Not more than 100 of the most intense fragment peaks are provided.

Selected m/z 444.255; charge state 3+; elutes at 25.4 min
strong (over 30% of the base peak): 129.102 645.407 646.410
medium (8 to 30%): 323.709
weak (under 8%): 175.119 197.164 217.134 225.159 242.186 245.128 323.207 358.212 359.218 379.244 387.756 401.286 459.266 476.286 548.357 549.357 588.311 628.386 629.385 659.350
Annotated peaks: y1+ at 175.119, y4+ at 459.266, y5+ at 588.311, y6+ at 659.350, b4+ at 476.286
Potential peptides:
1. KFSIPVAENGIR (high)
PTMs: none | Molecular formula: C60H99N17O17 | Backbone bonds with an ion: 5 of 11 | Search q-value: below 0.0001 | Protein: Alpha-1,3-galactosidase B (glaB, B2UNU8) | Taxon: Akkermansia muciniphila | Precursor neutral mass: 1329.743 Da

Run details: The material is from Akkermansia muciniphila ATCC BAA-835. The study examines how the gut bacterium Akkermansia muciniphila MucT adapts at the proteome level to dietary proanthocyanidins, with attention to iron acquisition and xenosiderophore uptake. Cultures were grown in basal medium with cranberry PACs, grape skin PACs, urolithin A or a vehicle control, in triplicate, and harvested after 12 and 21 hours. For digestion, trypsin was used. The measurements used Orbitrap Exploris 480 as the mass spectrometer and HCD for fragmentation.